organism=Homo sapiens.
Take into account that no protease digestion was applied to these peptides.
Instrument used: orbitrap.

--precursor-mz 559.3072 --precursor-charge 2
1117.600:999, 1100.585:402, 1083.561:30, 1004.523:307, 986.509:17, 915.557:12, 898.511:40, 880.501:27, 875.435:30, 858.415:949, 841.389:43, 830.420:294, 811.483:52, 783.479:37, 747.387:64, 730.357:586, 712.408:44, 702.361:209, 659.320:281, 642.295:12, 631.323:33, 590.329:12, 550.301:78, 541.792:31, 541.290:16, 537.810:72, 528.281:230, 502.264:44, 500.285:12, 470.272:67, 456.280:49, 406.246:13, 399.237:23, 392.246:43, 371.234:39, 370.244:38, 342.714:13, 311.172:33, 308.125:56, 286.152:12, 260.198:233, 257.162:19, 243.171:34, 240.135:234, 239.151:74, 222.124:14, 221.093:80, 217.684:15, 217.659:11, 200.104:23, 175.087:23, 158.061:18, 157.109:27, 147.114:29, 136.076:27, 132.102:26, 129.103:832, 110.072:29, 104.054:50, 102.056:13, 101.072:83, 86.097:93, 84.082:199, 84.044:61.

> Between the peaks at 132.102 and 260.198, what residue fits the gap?
A gap of 128.096 fits lysine (K), residue mass 128.095.

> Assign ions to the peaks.
y(1) = 132.10 | y(2) = 260.20 | y(5) = 590.33 | b(2) = 286.15 | b(3) = 399.24 | b(4) = 528.28 | b(5) = 659.32 | b(6) = 730.36 | b(7) = 858.42 | b(8) = 986.51 | y(2)-NH3 = 243.17 | y(3)-H2O = 370.24 | b(5)-NH3 = 642.30 | b(7)-NH3 = 841.39 | a(4) = 500.29 | a(5) = 631.32 | a(6) = 702.36 | a(7) = 830.42 | precursor-H2O 2+ = 550.30 | imm. E-H2O = 84.04 | imm. K-NH3 = 84.08 | imm. L/I = 86.10 | imm. Q = 101.07 | imm. E = 102.06 | imm. M = 104.05

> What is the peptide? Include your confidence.
REIEMAQKL
Probability: 99%

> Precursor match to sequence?
The calculated m/z equals 559.3053; accordingly, the error equals +3.3 ppm.

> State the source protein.
Focal adhesion kinase 1 (PTK2, Q05397), residues 981 to 989.

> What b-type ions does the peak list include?
b2, b3, b4, b5, b6, b7 and b8.